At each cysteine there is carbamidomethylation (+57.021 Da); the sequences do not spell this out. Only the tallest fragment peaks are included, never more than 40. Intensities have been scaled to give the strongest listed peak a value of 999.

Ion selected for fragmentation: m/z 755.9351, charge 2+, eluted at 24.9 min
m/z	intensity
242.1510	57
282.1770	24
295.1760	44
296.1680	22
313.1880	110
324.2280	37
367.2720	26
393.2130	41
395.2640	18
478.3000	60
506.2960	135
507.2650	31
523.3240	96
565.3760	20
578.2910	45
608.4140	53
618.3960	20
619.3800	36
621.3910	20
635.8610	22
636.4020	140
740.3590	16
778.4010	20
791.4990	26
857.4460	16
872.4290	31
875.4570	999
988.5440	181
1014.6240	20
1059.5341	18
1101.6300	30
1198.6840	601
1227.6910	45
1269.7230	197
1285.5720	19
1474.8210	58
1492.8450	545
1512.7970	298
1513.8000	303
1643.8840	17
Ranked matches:
* QLAPLLPSLASSASR (prob. 0.99)
Mods: none; Bond coverage: 7 of 14; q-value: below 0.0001; Protein: Heterogeneous nuclear ribonucleoprotein D-like (Hnrnpdl, D3YTQ3); Species: Mus musculus; Order not shown by the fragments: Q1-L2, S8-L9, A10-R15
Fragment ions:
| m/z | ion |
|---|---|
| 578.2910 | y6 |
| 778.4010 | y8 |
| 875.4570 | y9 |
| 988.5440 | y10 |
| 1101.6300 | y11 |
| 1198.6840 | y12 |
| 1269.7230 | y13 |
| 242.1510 | b2 |
| 313.1880 | b3 |
| 523.3240 | b5 |
| 857.4460 | y9-H2O |
| 295.1760 | b3-H2O |
| 393.2130 | b4-NH3 |
| 506.2960 | b5-NH3 |
| 618.3960 | b6-H2O |
| 619.3800 | b6-NH3 |
| 324.2280 | int PLL |
| 395.2640 | int LAPL |

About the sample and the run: The sample comes from Mus musculus. Experimental condition: extract: BONCAT-labelled protein enrichment (DBCO beads). For digestion, trypsin was used. Spectra were acquired on timsTOF Pro.